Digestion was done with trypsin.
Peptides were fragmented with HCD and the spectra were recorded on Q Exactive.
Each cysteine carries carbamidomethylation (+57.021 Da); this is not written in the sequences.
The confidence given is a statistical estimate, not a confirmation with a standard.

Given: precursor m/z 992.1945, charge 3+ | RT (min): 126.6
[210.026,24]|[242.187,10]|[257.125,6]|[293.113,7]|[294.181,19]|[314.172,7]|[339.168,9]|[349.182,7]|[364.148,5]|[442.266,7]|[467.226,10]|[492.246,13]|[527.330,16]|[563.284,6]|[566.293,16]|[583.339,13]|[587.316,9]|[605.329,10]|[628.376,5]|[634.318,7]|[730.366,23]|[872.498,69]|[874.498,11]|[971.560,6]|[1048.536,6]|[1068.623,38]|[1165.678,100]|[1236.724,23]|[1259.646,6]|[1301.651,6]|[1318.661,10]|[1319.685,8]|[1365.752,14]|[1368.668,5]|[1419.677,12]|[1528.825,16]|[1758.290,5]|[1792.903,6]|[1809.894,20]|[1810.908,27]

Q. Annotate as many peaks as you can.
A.
ion	m/z
y11	1165.678
y8	872.498
y10	1068.623
b16 13C	1810.908
y12	1236.724
b16	1809.894
internal PPV	294.181
y14	1528.825
y5	527.330
y13	1365.752
y11++	583.339
internal AKYE	492.246
internal LK	242.187
b5	605.329
b12	1318.661
b5-H2O	587.316
b3	314.172
b4	442.266
internal YE	293.113
b9	1048.536
b16-NH3	1792.903
internal QQ	257.125
y9	971.560
b12-NH3	1301.651
internal YEA	364.148
y6	628.376

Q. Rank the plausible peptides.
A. EALKYDSLQQAAKYEAPPVPFTPLAAR [very high, 99%]

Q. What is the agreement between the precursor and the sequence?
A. Theory gives m/z 992.1939; the error is then +0.6 ppm.

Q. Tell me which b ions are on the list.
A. b3, b4, b5, b9, b12 and b16.